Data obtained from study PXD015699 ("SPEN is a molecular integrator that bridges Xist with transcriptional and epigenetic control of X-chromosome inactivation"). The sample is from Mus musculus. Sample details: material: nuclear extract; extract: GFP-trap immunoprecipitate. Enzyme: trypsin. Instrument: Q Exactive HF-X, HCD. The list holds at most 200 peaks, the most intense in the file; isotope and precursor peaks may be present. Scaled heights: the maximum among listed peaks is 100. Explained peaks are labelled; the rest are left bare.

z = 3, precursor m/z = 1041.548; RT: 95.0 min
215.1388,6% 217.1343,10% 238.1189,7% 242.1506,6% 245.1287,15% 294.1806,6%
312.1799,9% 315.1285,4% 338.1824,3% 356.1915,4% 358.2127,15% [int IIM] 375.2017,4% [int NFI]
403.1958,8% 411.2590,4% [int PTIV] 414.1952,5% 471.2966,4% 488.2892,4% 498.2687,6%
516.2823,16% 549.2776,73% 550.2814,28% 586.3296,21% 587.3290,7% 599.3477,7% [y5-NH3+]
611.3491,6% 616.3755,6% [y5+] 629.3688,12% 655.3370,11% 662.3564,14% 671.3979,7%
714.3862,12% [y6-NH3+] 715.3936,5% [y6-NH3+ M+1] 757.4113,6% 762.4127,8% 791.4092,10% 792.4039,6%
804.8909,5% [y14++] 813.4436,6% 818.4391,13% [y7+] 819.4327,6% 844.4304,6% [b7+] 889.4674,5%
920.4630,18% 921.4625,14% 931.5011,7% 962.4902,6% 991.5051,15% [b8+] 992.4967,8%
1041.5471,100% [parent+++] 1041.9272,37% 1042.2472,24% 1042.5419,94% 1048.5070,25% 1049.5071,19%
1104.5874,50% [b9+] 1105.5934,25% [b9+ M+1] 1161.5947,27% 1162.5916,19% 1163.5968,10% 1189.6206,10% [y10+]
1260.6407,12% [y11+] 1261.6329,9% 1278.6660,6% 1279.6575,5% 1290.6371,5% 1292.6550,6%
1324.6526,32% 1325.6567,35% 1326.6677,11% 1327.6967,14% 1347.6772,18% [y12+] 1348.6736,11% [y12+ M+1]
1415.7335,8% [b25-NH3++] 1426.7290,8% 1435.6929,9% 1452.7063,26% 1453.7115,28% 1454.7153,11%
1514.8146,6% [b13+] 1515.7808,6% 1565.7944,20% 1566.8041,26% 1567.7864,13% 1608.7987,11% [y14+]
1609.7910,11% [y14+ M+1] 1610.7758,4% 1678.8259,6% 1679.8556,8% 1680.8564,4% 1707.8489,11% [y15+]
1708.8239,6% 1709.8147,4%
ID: SIIMRENFIPTIVNFSAEEISDAIREK - fairly confident
Modified residues: none; Formula: C138H224N36O44S; Backbone bonds with an ion: 10 of 26; Taxon: Mus musculus; Precursor neutral mass: 3121.622 Da